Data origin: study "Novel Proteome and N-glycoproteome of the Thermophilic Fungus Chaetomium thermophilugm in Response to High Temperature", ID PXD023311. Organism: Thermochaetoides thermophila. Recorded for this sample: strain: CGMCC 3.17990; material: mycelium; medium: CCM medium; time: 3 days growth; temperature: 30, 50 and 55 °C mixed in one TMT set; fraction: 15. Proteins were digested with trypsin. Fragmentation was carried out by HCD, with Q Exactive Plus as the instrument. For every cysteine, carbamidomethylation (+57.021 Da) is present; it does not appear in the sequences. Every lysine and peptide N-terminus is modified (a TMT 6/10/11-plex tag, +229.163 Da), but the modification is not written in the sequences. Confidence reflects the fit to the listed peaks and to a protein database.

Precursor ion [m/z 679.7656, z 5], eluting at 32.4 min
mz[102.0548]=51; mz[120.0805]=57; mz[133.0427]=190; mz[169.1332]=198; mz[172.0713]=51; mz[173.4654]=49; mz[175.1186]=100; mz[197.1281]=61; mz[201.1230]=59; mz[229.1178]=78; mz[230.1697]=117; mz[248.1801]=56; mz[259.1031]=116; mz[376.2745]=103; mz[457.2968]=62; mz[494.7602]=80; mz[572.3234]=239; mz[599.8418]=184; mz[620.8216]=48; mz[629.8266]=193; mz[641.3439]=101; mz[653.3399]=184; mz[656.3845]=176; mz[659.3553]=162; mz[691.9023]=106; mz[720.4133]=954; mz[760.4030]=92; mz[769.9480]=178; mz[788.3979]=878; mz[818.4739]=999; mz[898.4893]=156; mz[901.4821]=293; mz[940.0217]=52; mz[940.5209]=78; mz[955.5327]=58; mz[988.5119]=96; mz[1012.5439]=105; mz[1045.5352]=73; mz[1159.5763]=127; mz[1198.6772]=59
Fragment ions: 102.0548 (immonium E), 120.0805 (immonium F), 133.0427 (immonium C(cam)), 169.1332 (PV-CO internal), 172.0713 (GN internal), 175.1186 (y1), 197.1281 (PV internal), 201.1230 (LS internal), 229.1178 (LD internal), 230.1697 (tag ion), 259.1031 (SGN internal), 457.2968 (b2), 572.3234 (b3), 599.8418 (y8++), 641.3439 (b4-H2O), 653.3399 (y5), 656.3845 (y9++), 659.3553 (b4), 691.9023 (y10++), 720.4133 (y11++), 760.4030 (a5), 769.9480 (y12++), 788.3979 (b5), 818.4739 (y13++), 898.4893 (y14++), 901.4821 (b6), 988.5119 (b7), 1012.5439 (y16++), 1045.5352 (b8), 1159.5763 (b9), 1198.6772 (y8)
Peptide: NLDSELSGNVIDLCPVGALTSKPYAFR 99%
Mods: only the fixed ones
Matched intensity: 90%
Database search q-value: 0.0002
From protein: NADH-ubiquinone oxidoreductase 78 kDa subunit, mitochondrial (CTHT_0005960, G0RYA1)
Position in protein: 225-251
Protein's organism: Chaetomium thermophilum
Neutral mass: 3393.792 Da
Order not shown by the fragments: N1-L2, V10-I11, D12-L13, T20-K22, P23-F26